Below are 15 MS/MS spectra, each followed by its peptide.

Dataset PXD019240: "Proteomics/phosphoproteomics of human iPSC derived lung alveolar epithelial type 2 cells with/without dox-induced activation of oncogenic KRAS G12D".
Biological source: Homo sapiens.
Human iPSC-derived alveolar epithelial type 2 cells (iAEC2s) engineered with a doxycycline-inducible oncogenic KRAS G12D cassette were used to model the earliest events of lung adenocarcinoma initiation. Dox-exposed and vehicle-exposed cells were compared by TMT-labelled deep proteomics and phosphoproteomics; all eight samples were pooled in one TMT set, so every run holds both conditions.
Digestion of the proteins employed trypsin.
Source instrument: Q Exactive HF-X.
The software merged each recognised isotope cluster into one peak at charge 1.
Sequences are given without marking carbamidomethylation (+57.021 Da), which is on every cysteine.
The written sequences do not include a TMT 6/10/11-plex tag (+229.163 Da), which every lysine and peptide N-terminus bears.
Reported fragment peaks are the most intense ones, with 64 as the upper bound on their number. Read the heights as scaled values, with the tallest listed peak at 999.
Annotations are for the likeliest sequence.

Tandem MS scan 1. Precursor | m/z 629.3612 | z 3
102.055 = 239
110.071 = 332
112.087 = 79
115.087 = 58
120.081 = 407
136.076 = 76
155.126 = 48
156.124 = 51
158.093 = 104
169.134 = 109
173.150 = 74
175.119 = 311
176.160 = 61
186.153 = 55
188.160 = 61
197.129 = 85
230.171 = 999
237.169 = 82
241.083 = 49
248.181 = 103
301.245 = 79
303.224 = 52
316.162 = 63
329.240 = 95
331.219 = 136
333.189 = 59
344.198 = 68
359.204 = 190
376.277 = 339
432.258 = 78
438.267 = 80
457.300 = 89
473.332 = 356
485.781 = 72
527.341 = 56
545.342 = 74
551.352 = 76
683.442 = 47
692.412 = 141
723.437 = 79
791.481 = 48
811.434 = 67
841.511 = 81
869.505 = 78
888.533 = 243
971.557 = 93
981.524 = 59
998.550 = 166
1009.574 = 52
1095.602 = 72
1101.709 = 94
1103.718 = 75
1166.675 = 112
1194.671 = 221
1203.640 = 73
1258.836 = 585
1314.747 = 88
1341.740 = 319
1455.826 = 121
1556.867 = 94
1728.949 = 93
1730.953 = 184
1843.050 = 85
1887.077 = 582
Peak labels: 230.17 is tag ion, 120.08 is immonium F, 1341.74 is b10, 175.12 is y1, 888.53 is y8, 102.06 is immonium E, 1194.67 is b9, 998.55 is b7, 692.41 is y6, 331.22 is b1, 1166.68 is a9, 158.09 is y1-NH3, 841.51 is a6, 723.44 is b5-NH3, 112.09 is immonium R-NH3, 869.51 is b6, 432.26 is y4, 545.34 is y5, 1203.64 is y11, 1095.60 is b8, 344.20 is internal PVF, 316.16 is y3-NH3, 333.19 is y3, 981.52 is b7-NH3, 527.34 is b3, 303.22 is a1, 791.48 is y7, 683.44 is b4
Putative peptide: TPVRGEEPVFIVTGR
Conf.: firm
Runners-up: none close
Elemental formula: C82[13C]4H141N22[15N]O24
Matched intensity: 48%
Backbone bonds with an ion: 11 of 14

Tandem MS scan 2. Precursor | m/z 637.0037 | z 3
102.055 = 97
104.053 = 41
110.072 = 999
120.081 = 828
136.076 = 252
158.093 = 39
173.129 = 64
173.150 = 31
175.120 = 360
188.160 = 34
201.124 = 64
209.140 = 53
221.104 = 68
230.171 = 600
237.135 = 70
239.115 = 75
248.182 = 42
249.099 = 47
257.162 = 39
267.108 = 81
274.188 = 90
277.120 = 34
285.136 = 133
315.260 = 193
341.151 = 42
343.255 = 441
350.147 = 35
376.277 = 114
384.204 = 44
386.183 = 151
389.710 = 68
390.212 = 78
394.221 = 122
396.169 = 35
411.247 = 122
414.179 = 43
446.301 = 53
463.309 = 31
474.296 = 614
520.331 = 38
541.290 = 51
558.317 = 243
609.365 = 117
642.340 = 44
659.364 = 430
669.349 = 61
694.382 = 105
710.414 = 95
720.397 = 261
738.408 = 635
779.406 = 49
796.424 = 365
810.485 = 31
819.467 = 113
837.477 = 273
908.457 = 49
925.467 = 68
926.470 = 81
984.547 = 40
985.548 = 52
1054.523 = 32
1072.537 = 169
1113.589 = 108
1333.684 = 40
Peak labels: 110.07 is immonium H, 120.08 is immonium F, 738.41 is b4, 474.30 is b2, 230.17 is tag ion, 343.26 is b1, 659.36 is y5, 796.42 is y6, 175.12 is y1, 837.48 is b5, 720.40 is b4-H2O, 136.08 is immonium Y, 558.32 is y4, 315.26 is a1, 1072.54 is y8, 386.18 is internal HTF, 285.14 is internal FH, 411.25 is y3, 394.22 is y3-NH3, 609.37 is a3, 819.47 is b5-H2O, 1113.59 is b7, 102.06 is immonium E, 710.41 is a4, 274.19 is y2, 267.11 is internal EH, 239.12 is internal HT, 237.14 is internal HV, 389.71 is y6-H2O++, 221.10 is internal HT-H2O, 925.47 is y7, 173.13 is internal TV-CO, 201.12 is internal TV, 446.30 is a2, 209.14 is internal HV-CO, 541.29 is y4-NH3, 249.10 is internal EH-H2O, 384.20 is internal FHV, 642.34 is y5-NH3, 414.18 is internal FEH, 104.05 is immonium M, 1333.68 is b9-H2O, 984.55 is b6, 257.16 is y2-NH3, 158.09 is y1-NH3, 396.17 is internal FEH-H2O, 277.12 is internal FE, 1054.52 is y8-H2O
Putative peptide: IMYTVFEHTFHVR
Conf.: firm
Runners-up: none close
Elemental formula: C87[13C]4H134N21[15N]O21S
Matched intensity: 91%
Backbone bonds with an ion: 11 of 12

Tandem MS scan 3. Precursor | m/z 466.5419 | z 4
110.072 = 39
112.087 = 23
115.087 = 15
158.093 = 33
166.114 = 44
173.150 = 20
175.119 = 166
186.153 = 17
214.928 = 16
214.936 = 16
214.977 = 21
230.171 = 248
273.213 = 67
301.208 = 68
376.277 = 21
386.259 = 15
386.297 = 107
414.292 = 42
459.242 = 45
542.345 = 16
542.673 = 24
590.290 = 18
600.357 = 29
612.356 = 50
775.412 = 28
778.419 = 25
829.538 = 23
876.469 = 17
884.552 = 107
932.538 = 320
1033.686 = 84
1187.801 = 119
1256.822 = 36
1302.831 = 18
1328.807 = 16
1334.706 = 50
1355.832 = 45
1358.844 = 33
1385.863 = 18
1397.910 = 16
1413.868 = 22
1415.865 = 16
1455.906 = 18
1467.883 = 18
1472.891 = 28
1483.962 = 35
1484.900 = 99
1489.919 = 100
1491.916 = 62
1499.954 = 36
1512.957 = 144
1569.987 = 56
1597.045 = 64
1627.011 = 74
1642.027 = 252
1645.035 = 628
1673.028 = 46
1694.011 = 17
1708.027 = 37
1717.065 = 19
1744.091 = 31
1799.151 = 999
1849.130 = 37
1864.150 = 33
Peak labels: 230.17 is tag ion, 175.12 is y1, 1187.80 is y6, 386.30 is a2, 301.21 is b1, 273.21 is a1, 612.36 is b4-CH4SO, 414.29 is b2, 158.09 is y1-NH3, 112.09 is immonium R-NH3, 1302.83 is y7, 1385.86 is y8-CH4SO, 1397.91 is b7-CH4SO
Putative peptide: AIM(+15.99)DKKANIR
Conf.: good
Runners-up: none close
Elemental formula: C73[13C]12H150N19[15N]3O21S
Matched intensity: 20%
Backbone bonds with an ion: 5 of 9

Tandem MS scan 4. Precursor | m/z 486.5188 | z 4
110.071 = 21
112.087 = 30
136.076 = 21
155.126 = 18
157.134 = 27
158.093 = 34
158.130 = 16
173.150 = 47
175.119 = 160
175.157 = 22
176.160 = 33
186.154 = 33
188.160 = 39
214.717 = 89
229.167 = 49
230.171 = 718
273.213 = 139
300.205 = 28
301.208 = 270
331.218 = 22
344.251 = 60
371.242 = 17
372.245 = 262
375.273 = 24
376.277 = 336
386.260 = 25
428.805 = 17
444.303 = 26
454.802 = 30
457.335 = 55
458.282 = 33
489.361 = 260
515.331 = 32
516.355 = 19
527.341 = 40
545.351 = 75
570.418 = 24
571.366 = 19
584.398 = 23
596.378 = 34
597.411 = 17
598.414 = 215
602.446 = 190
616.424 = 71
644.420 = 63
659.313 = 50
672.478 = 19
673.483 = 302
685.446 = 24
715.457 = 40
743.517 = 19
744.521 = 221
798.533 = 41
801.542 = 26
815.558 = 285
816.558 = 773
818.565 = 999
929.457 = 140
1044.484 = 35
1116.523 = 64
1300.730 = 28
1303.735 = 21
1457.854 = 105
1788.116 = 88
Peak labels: 230.17 is tag ion, 175.12 is y1, 929.46 is y9, 545.35 is b3, 616.42 is a4, 644.42 is b4, 659.31 is y6, 715.46 is b5, 527.34 is b3-H2O, 1044.48 is y10, 158.09 is y1-NH3, 112.09 is immonium R-NH3, 444.30 is b2, 331.22 is b1
Putative peptide: TITVALADGGRPDNTGR
Conf.: good
Runners-up: none close
Elemental formula: C78[13C]4H140N25[15N]O28
Matched intensity: 21%
Backbone bonds with an ion: 9 of 16

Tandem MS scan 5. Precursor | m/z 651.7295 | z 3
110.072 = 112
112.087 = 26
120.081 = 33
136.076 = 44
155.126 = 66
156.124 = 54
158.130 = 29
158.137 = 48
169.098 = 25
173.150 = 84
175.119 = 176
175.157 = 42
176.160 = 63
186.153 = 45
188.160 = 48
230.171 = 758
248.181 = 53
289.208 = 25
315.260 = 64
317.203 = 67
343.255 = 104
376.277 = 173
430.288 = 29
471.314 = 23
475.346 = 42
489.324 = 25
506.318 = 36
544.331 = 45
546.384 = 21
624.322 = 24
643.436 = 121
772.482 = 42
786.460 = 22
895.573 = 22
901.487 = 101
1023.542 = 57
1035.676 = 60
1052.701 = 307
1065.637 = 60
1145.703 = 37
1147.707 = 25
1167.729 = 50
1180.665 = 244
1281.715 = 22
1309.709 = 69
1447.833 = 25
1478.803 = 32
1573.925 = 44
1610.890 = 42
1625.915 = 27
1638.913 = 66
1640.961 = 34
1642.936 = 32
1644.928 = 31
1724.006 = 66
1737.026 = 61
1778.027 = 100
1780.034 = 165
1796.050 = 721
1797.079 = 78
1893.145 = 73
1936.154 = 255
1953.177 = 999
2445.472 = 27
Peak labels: 1953.18 is prec, 230.17 is tag ion, 1052.70 is y4, 175.12 is y1, 901.49 is b6, 317.20 is b1, 1035.68 is y4-NH3, 1167.73 is y5, 544.33 is b3, 136.08 is immonium Y, 430.29 is b2, 112.09 is immonium R-NH3, 289.21 is a1, 786.46 is b5
Putative peptide: SLNLEDYKKR
Conf.: good
Runners-up: none close
Elemental formula: C79[13C]12H152N19[15N]3O24
Matched intensity: 42%
Backbone bonds with an ion: 6 of 9

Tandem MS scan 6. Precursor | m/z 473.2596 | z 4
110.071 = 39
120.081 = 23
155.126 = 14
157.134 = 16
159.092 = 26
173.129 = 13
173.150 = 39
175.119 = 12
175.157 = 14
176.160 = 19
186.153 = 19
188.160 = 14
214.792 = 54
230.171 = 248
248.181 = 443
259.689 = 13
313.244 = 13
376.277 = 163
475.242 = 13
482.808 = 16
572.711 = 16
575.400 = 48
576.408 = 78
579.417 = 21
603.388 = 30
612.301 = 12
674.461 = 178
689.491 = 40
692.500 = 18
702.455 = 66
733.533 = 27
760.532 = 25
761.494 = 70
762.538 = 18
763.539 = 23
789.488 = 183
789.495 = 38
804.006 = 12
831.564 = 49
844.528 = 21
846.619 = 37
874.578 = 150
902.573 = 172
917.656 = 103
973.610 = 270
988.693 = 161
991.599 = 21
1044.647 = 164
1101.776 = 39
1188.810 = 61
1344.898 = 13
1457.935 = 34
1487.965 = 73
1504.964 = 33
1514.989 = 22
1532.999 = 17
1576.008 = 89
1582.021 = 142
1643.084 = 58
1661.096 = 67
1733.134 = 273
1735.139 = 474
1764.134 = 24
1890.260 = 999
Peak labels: 230.17 is tag ion, 110.07 is immonium H, 159.09 is immonium W, 120.08 is immonium F, 844.53 is b4, 991.60 is b5, 475.24 is y3, 175.12 is y1, 612.30 is y4
Putative peptide: AEGKFWTHWNR
Conf.: good
Runners-up: none close
Elemental formula: C83[13C]8H130N22[15N]2O20
Matched intensity: 7%
Backbone bonds with an ion: 5 of 10

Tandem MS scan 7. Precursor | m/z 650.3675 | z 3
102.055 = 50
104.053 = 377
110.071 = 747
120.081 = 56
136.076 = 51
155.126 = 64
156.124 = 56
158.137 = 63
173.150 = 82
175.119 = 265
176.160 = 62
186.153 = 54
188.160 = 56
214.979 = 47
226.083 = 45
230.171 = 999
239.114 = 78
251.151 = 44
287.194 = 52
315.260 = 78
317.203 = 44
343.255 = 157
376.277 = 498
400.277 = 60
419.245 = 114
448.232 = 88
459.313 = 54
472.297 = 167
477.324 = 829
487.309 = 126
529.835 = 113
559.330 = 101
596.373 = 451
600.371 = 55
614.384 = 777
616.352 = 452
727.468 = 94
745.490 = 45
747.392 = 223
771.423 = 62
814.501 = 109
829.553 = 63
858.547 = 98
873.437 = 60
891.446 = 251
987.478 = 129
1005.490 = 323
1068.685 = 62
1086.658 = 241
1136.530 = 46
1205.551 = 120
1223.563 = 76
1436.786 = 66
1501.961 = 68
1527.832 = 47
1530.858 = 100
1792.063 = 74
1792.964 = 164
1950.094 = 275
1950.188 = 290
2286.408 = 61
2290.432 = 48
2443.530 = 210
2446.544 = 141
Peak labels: 230.17 is tag ion, 104.05 is immonium M, 175.12 is y1, 419.25 is y3, 1530.86 is b10, 771.42 is b5, 400.28 is b2, 287.19 is b1, 102.06 is immonium E
Putative peptide: GLNQEVTSKDMLR
Conf.: good
Runners-up: none close
Elemental formula: C77[13C]8H147N21[15N]2O26S
Matched intensity: 19%
Backbone bonds with an ion: 5 of 12

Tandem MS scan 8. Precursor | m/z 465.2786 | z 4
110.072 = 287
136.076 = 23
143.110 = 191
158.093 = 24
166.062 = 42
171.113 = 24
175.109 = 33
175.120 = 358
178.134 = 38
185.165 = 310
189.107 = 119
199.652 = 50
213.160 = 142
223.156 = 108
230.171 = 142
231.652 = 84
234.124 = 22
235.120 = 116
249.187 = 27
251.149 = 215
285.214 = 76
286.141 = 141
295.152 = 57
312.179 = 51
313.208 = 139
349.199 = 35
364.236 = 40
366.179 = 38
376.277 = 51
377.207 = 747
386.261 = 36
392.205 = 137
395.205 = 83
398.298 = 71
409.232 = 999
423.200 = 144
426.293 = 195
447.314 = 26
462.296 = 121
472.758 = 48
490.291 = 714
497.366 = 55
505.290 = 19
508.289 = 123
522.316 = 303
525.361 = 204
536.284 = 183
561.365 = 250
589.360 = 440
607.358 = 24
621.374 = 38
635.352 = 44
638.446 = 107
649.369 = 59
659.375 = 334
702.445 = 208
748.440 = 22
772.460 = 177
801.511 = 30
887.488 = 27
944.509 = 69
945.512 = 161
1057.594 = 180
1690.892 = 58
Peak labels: 409.23 is y3, 377.21 is b1, 490.29 is b2, 589.36 is b3, 175.12 is y1, 659.38 is y5, 185.17 is internal LV-CO, 522.32 is y4, 110.07 is immonium H, 561.37 is a3, 251.15 is internal LH, 702.45 is b4, 525.36 is b3-CH4SO, 426.29 is b2-CH4SO, 1057.59 is y9, 772.46 is y6, 423.20 is internal GDLH, 213.16 is internal LV, 230.17 is tag ion, 286.14 is internal LGD, 392.21 is y3-NH3, 462.30 is a2, 235.12 is internal PH, 223.16 is internal LH-CO, 638.45 is b4-CH4SO, 944.51 is y8, 295.15 is y2-NH3, 312.18 is y2, 472.76 is y8++, 364.24 is internal LHI, 366.18 is internal DLH, 801.51 is b5, 887.49 is y7, 171.11 is internal LG, 158.09 is y1-NH3, 505.29 is y4-NH3
Putative peptide: M(+15.99)LVLVLGDLHIPHR
Conf.: firm
Runners-up: none close
Elemental formula: C82[13C]4H145N22[15N]O20S
Matched intensity: 80%
Backbone bonds with an ion: 13 of 13

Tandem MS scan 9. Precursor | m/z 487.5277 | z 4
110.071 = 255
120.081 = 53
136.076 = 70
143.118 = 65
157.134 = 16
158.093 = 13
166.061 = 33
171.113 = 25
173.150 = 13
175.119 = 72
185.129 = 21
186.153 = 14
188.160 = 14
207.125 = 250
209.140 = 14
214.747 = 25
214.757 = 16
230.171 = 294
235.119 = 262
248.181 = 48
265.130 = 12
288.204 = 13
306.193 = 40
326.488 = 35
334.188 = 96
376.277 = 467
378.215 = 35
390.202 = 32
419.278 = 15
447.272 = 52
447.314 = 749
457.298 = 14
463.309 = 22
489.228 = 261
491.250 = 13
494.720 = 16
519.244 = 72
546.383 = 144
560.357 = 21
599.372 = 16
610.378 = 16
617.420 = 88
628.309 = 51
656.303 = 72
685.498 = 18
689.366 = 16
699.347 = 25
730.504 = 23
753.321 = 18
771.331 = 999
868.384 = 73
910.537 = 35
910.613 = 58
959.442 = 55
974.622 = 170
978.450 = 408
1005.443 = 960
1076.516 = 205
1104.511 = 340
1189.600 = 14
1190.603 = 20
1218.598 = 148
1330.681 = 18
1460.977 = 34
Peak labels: 771.33 is b4, 1005.44 is b6, 447.31 is y2, 376.28 is y1, 1104.51 is b7, 230.17 is tag ion, 235.12 is internal PH, 110.07 is immonium H, 207.13 is internal PH-CO, 1076.52 is a7, 546.38 is y3, 334.19 is internal PHV, 617.42 is y4, 868.38 is b5, 656.30 is b3, 519.24 is b2, 143.12 is internal AV-CO, 447.27 is internal PHVL, 628.31 is a3, 390.20 is b1, 171.11 is internal AV, 730.50 is y5, 560.36 is internal PHVLL, 185.13 is internal LA, 1330.68 is b9, 753.32 is b4-H2O, 157.13 is internal LA-CO, 491.25 is a2
Putative peptide: CEHDPHVLLAVAK
Conf.: firm
Runners-up: none close
Elemental formula: C81[13C]8H145N21[15N]2O23S
Matched intensity: 75%
Backbone bonds with an ion: 12 of 12

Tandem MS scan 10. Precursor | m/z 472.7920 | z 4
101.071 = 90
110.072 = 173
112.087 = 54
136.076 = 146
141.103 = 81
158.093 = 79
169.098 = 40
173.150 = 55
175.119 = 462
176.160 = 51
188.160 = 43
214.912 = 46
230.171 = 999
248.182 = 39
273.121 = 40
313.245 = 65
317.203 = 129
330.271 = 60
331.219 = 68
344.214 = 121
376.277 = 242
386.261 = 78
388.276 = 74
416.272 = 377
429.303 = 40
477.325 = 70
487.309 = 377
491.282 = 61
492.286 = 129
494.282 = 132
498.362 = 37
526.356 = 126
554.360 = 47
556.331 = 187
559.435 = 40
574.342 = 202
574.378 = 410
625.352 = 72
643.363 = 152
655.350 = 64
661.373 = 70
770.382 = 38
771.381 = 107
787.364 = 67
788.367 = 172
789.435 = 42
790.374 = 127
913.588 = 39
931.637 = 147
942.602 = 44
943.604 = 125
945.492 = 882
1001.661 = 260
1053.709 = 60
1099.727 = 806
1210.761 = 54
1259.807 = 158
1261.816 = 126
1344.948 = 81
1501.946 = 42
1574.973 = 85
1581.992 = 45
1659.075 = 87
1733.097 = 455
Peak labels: 230.17 is tag ion, 1099.73 is y6, 574.38 is y3, 487.31 is b3, 416.27 is b2, 376.28 is y1, 574.34 is b4, 556.33 is b4-H2O, 643.36 is b5-H2O, 931.64 is y4, 317.20 is b1, 526.36 is internal PAK, 101.07 is immonium Q, 388.28 is a2, 477.33 is y2, 661.37 is b5, 1210.76 is y7-NH3, 789.44 is b6
Putative peptide: SVASSQPAKPTK
Conf.: firm
Runners-up: none close
Elemental formula: C75[13C]12H149N18[15N]3O24
Matched intensity: 46%
Backbone bonds with an ion: 10 of 11

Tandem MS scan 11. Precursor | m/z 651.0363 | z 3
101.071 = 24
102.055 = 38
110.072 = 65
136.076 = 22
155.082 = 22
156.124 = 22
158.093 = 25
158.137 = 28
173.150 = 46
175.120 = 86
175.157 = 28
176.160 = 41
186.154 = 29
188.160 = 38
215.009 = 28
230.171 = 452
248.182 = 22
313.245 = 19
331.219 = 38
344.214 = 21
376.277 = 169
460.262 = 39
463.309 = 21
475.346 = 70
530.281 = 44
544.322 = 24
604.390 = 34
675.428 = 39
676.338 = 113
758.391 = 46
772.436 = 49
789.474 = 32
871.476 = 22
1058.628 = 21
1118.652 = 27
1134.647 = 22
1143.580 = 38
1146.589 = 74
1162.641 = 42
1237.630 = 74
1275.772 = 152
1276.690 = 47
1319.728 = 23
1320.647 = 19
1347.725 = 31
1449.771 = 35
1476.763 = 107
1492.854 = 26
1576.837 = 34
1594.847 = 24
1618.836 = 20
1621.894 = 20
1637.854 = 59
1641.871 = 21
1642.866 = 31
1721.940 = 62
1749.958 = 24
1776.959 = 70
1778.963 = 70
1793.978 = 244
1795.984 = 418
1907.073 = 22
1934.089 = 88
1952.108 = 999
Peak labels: 230.17 is tag ion, 376.28 is y1, 1275.77 is y7, 676.34 is b4, 1476.76 is b9, 475.35 is y2, 772.44 is y5-NH3, 1276.69 is b7, 1162.64 is b6, 675.43 is y4, 460.26 is b2, 331.22 is b1, 102.06 is immonium E, 604.39 is y3, 789.47 is y5, 1347.73 is b8, 1319.73 is a8, 1134.65 is a6
Putative peptide: TETDKENAEVK
Conf.: firm
Runners-up: none close
Elemental formula: C75[13C]12H146N17[15N]3O29
Matched intensity: 32%
Backbone bonds with an ion: 8 of 10

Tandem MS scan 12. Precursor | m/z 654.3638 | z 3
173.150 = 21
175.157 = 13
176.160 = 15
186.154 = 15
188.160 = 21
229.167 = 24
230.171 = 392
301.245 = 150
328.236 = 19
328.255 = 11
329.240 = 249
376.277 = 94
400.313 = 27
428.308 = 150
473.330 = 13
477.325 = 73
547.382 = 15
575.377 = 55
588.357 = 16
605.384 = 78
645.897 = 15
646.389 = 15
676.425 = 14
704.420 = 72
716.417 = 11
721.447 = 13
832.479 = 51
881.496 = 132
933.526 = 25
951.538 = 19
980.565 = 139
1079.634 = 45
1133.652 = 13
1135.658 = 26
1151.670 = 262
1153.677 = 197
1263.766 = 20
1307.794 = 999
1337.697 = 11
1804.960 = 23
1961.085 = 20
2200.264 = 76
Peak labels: 230.17 is tag ion, 376.28 is y1, 477.33 is y2, 1961.09 is prec, 1337.70 is b7
Putative peptide: FCKNAEEFTK
Conf.: good
Runners-up: none close
Elemental formula: C80[13C]12H144N17[15N]3O24S
Matched intensity: 16%
Backbone bonds with an ion: 3 of 9

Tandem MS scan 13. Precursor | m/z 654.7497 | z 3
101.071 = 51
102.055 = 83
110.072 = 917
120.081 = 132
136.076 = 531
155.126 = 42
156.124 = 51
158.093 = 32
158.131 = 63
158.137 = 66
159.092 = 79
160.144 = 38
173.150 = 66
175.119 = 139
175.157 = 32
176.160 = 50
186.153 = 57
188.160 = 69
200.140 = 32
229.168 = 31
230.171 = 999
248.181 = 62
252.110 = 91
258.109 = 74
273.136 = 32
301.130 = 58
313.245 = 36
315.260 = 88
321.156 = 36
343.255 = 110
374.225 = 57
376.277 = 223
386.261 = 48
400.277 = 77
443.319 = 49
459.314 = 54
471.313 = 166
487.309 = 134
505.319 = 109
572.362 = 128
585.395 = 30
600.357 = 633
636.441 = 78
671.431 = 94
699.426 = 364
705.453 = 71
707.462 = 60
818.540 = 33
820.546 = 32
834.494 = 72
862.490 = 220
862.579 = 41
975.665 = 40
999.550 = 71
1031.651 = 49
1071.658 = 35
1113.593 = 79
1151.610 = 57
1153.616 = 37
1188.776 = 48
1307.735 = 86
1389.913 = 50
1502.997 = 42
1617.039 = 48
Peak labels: 230.17 is tag ion, 376.28 is y1, 120.08 is immonium F, 102.06 is immonium E, 707.46 is y4, 101.07 is immonium Q, 1071.66 is b5
Putative peptide: VQKEQLAAIFK
Conf.: good
Runners-up: none close
Elemental formula: C83[13C]12H159N18[15N]3O22
Matched intensity: 21%
Backbone bonds with an ion: 3 of 10

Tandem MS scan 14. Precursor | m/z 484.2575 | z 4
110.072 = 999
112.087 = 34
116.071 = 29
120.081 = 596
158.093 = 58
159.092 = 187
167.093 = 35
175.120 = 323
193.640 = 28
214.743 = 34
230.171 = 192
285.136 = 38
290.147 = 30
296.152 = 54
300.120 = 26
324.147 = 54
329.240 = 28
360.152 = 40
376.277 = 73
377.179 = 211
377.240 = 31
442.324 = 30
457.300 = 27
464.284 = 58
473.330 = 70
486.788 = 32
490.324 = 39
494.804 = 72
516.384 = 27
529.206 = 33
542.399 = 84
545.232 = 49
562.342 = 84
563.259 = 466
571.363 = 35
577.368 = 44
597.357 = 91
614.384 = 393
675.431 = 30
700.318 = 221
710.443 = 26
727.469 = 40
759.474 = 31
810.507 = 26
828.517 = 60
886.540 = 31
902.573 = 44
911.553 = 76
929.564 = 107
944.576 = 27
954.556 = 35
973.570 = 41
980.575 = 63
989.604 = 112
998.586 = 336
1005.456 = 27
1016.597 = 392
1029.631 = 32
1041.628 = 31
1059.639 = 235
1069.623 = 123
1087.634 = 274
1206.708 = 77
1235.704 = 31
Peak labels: 110.07 is immonium H, 120.08 is immonium F, 563.26 is y4, 614.38 is b3, 1016.60 is b7, 998.59 is b7-H2O, 175.12 is y1, 1087.63 is b8, 1059.64 is a8, 700.32 is y5, 377.18 is y3, 230.17 is tag ion, 159.09 is immonium W, 1069.62 is b8-H2O, 929.56 is b6, 597.36 is b3-NH3, 911.55 is b6-H2O, 828.52 is b5, 158.09 is y1-NH3, 296.15 is internal HW-CO, 324.15 is internal HW, 727.47 is b4, 360.15 is y3-NH3, 285.14 is internal FH, 112.09 is immonium R-NH3, 290.15 is y2, 193.64 is b1++, 1005.46 is y8, 810.51 is b5-H2O, 710.44 is b4-NH3
Putative peptide: RLDLTTSAFHWSDR
Conf.: firm
Runners-up: none close
Elemental formula: C83[13C]4H133N24[15N]O25
Matched intensity: 79%
Backbone bonds with an ion: 12 of 13

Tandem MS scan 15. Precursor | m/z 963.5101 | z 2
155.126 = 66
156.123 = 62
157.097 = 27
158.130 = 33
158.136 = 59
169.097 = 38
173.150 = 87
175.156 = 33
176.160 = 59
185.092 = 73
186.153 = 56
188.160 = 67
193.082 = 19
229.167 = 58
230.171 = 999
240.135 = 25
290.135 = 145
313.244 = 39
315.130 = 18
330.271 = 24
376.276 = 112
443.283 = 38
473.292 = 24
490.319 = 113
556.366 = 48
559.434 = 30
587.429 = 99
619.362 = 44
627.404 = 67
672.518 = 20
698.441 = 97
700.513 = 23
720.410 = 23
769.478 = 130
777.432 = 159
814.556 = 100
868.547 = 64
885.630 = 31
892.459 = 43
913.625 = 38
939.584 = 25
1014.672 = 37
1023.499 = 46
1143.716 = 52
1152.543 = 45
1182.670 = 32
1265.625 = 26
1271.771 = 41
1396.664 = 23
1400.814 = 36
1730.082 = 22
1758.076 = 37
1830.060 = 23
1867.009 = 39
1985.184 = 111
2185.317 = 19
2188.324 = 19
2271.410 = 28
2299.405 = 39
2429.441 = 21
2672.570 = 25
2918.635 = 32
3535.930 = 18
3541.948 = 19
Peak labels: 230.17 is tag ion, 290.14 is y3, 769.48 is b7, 698.44 is b6, 627.40 is b5, 868.55 is b8, 556.37 is b4, 443.28 is b3, 1182.67 is b11, 939.58 is b9, 193.08 is y2
Putative peptide: AAALAAAVAQDPAASGAPSS
Conf.: firm
Runners-up: none close
Elemental formula: C79[13C]4H137N22[15N]O29
Matched intensity: 41%
Backbone bonds with an ion: 10 of 19